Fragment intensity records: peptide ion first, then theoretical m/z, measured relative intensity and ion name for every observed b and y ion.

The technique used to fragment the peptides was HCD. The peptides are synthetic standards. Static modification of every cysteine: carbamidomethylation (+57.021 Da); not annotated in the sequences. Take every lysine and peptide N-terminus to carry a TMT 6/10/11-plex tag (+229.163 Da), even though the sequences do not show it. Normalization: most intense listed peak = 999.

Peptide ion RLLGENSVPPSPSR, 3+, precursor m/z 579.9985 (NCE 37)
175.119 : 140 y1
193.639 : 20 b1²⁺
262.151 : 20 y2
272.148 : 90 y5²⁺
320.674 : 330 y6²⁺
335.234 : 20 b4²⁺
359.204 : 70 y3
386.271 : 30 b1
399.755 : 110 b5²⁺
446.236 : 80 y4
456.777 : 250 b6²⁺
500.293 : 569 b7²⁺
543.289 : 470 y5
549.827 : 180 b8²⁺
598.353 : 30 b9²⁺
640.341 : 999 y6
690.396 : 20 b11²⁺
739.410 : 40 y7
798.503 : 50 b5
826.442 : 30 y8
912.546 : 60 b6
940.485 : 20 y9
999.578 : 170 b7
1098.647 : 70 b8

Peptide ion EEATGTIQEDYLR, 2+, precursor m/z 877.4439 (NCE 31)
175.119 : 370 y1
288.203 : 50 y2
359.213 : 330 b1
451.266 : 999 y3
488.255 : 390 b2
559.292 : 250 b3
566.293 : 220 y4
660.340 : 170 b4
695.336 : 40 y5
717.362 : 80 b5
818.409 : 220 b6
823.394 : 70 y6
931.493 : 180 b7
936.479 : 50 y7
1037.526 : 20 y8
1059.552 : 60 b8
1094.548 : 90 y9
1188.595 : 50 b9
1195.595 : 70 y10
1266.632 : 80 y11
1303.621 : 150 b10
1395.675 : 40 y12
1466.685 : 10 b11

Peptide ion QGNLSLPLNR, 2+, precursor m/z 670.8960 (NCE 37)
175.119 : 999 y1
289.162 : 130 y2
358.229 : 539 b1
402.246 : 40 y3
415.250 : 140 b2
499.299 : 509 y4
529.293 : 490 b3
612.383 : 100 y5
642.377 : 340 b4
699.415 : 180 y6
729.409 : 819 b5
812.499 : 90 y7
842.493 : 400 b6
983.563 : 230 y9

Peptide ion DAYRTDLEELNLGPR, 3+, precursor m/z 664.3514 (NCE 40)
175.119 : 280 y1
272.172 : 130 y2
329.193 : 240 y3
345.197 : 350 b1
368.203 : 150 b4²⁺
416.234 : 350 b2
418.727 : 80 b5²⁺
442.277 : 160 y4
476.240 : 999 b6²⁺
532.782 : 80 b7²⁺
556.320 : 190 y5
578.304 : 10 y10²⁺
579.298 : 260 b3
597.304 : 260 b8²⁺
661.825 : 460 b9²⁺
669.404 : 290 y6
706.878 : 20 y12²⁺
718.367 : 300 b10²⁺
775.388 : 340 b11²⁺
788.410 : 20 y13²⁺
798.447 : 240 y7
823.928 : 210 y14²⁺
831.930 : 20 b12²⁺
860.441 : 50 b13²⁺
908.968 : 50 b14²⁺
927.489 : 200 y8
951.473 : 30 b6
1040.573 : 280 y9
1155.600 : 60 y10
1256.648 : 70 y11
1322.643 : 20 b9

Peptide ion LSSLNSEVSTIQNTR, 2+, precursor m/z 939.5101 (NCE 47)
175.119 : 889 y1
276.167 : 290 y2
343.254 : 999 b1
390.210 : 140 y3
430.286 : 739 b2
517.318 : 739 b3
630.402 : 410 b4
732.400 : 40 y6
744.445 : 350 b5
819.432 : 60 y7
831.477 : 140 b6
918.500 : 80 y8
960.520 : 240 b7
1059.588 : 60 b8

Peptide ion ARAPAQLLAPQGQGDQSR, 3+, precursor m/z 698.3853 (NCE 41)
175.119 : 240 y1
229.158 : 60 b2²⁺
262.151 : 50 y2
264.676 : 30 b3²⁺
301.207 : 30 b1
348.721 : 80 b5²⁺
390.210 : 549 y3
412.751 : 999 b6²⁺
457.308 : 50 b2
469.293 : 759 b7²⁺
486.728 : 80 y9²⁺
505.237 : 30 y4
525.835 : 549 b8²⁺
528.346 : 20 b3
561.353 : 300 b9²⁺
562.258 : 120 y5
673.909 : 20 b11²⁺
690.317 : 40 y6
696.435 : 70 b5
747.338 : 340 y7
824.494 : 310 b6
875.397 : 120 y8
937.578 : 230 b7
972.449 : 579 y9
1043.486 : 170 y10
1050.662 : 80 b8
1121.699 : 60 b9
1156.571 : 70 y11

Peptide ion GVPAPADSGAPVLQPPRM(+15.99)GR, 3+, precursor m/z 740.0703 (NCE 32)
175.119 : 100 y1
232.140 : 40 y2
287.192 : 160 b1
365.195 : 110 y6²⁺
386.260 : 999 b2
429.224 : 30 y7²⁺
485.766 : 40 y8²⁺
554.350 : 410 b4
583.827 : 160 y10²⁺
647.856 : 20 y12²⁺
691.372 : 849 y13²⁺
722.440 : 60 b6
729.382 : 180 y6
748.886 : 20 y14²⁺
832.930 : 110 y16²⁺
837.467 : 470 b7
868.449 : 30 y17²⁺
916.975 : 649 y18²⁺
924.499 : 30 b8
981.520 : 60 b9
1052.557 : 300 b10
1149.610 : 40 b11
1166.646 : 30 y10
1489.821 : 30 b14

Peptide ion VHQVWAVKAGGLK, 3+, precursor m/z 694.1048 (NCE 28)
297.682 : 10 b3²⁺
329.239 : 90 b1
376.276 : 40 y1
466.298 : 60 b2
475.774 : 10 b6²⁺
489.360 : 10 y2
516.352 : 40 y6²⁺
546.381 : 20 y3
565.887 : 30 y7²⁺
594.356 : 80 b3
601.405 : 30 y8²⁺
603.403 : 60 y4
674.440 : 70 y5
693.424 : 160 b4
694.445 : 999 y9²⁺
703.937 : 50 b8²⁺
739.456 : 20 b9²⁺
743.979 : 60 y10²⁺
808.008 : 50 y11²⁺
876.538 : 90 y12²⁺
879.504 : 20 b5
950.541 : 30 b6
1031.698 : 30 y6
1049.609 : 20 b7
1130.766 : 20 y7
1201.803 : 20 y8
1387.883 : 30 y9

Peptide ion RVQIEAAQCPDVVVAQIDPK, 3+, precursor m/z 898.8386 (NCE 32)
237.168 : 20 y2²⁺
376.276 : 70 y1
386.271 : 10 b1
428.266 : 10 b5²⁺
463.785 : 10 b6²⁺
473.328 : 999 y2
499.303 : 20 b7²⁺
549.840 : 10 y8²⁺
563.333 : 60 b8²⁺
588.355 : 150 y3
643.348 : 120 b9²⁺
701.440 : 90 y4
726.482 : 10 b4
749.388 : 529 b11²⁺
785.429 : 60 y12²⁺
798.922 : 310 b12²⁺
829.498 : 80 y5
848.456 : 290 b13²⁺
849.458 : 160 y13²⁺
855.525 : 30 b5
897.990 : 120 b14²⁺
900.535 : 140 y6
926.562 : 20 b6
933.509 : 60 b15²⁺
999.604 : 90 y7
1098.672 : 40 y8
1111.594 : 20 b18²⁺
1125.658 : 60 b8
1197.740 : 10 y9
1285.688 : 40 b9
1409.820 : 10 y11
1497.768 : 20 b11
1596.837 : 10 b12
1695.905 : 10 b13

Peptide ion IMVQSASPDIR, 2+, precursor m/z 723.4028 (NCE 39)
175.119 : 200 y1
288.203 : 999 y2
343.254 : 200 b1
474.295 : 210 b2
500.283 : 20 y4
573.363 : 140 b3
587.315 : 20 y5
658.352 : 10 y6
701.422 : 90 b4
745.384 : 30 y7
788.454 : 60 b5
859.491 : 50 b6
873.442 : 30 y8
946.523 : 60 b7
972.511 : 40 y9
1103.551 : 60 y10
1158.603 : 70 b9

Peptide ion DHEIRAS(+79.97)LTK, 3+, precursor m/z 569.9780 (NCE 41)
241.632 : 170 b2²⁺
306.153 : 450 b3²⁺
345.197 : 999 b1
362.695 : 90 b4²⁺
376.276 : 959 y1
440.746 : 410 b5²⁺
476.264 : 50 b6²⁺
477.323 : 559 y2
482.256 : 689 b2
590.407 : 220 y3
611.299 : 879 b3
682.368 : 40 y9²⁺
724.383 : 140 b4

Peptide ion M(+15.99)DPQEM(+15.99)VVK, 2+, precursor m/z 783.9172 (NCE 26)
376.276 : 290 y1
377.206 : 110 b1
475.344 : 110 y2
492.233 : 999 b2
538.305 : 30 y7²⁺
574.413 : 50 y3
717.344 : 30 b4
721.448 : 80 y4
846.386 : 100 b5
850.491 : 20 y5
1075.602 : 949 y7
1092.490 : 40 b7
1190.629 : 100 y8
1191.559 : 140 b8

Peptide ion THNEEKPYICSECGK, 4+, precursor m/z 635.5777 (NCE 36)
234.642 : 30 b2²⁺
291.664 : 110 b3²⁺
297.168 : 130 y3²⁺
331.218 : 60 b1
356.185 : 150 b4²⁺
376.276 : 260 y1
399.892 : 350 b6³⁺
420.706 : 140 b5²⁺
432.243 : 230 b7³⁺
433.297 : 729 y2
468.277 : 130 b2
485.220 : 20 y6²⁺
486.598 : 320 b8³⁺
524.292 : 60 b9³⁺
582.320 : 100 b3
593.328 : 889 y3
599.335 : 999 b6²⁺
647.861 : 30 b7²⁺
711.362 : 50 b4
722.370 : 220 y4
729.393 : 430 b8²⁺
785.935 : 300 b9²⁺
809.402 : 250 y5
840.405 : 70 b5
850.449 : 40 y10²⁺
865.950 : 100 b10²⁺
969.433 : 170 y6
973.988 : 40 b12²⁺
1082.517 : 30 y7